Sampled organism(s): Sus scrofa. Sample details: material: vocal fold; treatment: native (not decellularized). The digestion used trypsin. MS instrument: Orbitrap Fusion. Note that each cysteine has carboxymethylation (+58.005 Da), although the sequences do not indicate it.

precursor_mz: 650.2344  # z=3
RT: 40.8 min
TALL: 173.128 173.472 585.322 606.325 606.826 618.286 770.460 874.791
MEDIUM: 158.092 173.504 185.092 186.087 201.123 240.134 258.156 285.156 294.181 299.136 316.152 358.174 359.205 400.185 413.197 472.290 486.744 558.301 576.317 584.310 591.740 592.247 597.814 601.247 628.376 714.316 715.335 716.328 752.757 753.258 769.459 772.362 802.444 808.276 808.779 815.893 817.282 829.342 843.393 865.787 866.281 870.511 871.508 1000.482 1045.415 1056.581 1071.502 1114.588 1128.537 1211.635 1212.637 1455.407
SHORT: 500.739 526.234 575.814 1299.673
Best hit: SLDECCHSEDSTACFK
Chance of being right: 99%
Formula: C76H113N19O35S3 | Theoretical neutral mass: 1947.6809 Da | Explained intensity: 34% | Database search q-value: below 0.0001 | Precursor neutral mass: 1947.681 Da | Order not shown by the fragments: S1-L2, S8-E9, S11-T12, A13-C14, F15-K16
Annotated peaks: 173.128 -> a2; 201.123 -> b2; 294.181 -> y2; 316.152 -> b3; 526.234 -> y4; 591.740 -> y10²⁺; 592.247 -> y10²⁺ iso1; 714.316 -> y6; 752.757 -> y12²⁺; 753.258 -> y12²⁺ iso1; 808.276 -> y13-H2O²⁺; 808.779 -> y13-H2O²⁺ iso1; 817.282 -> y13²⁺; 829.342 -> y7; 865.787 -> y14-H2O²⁺; 866.281 -> y14-NH3²⁺; 874.791 -> y14²⁺; 1045.415 -> y9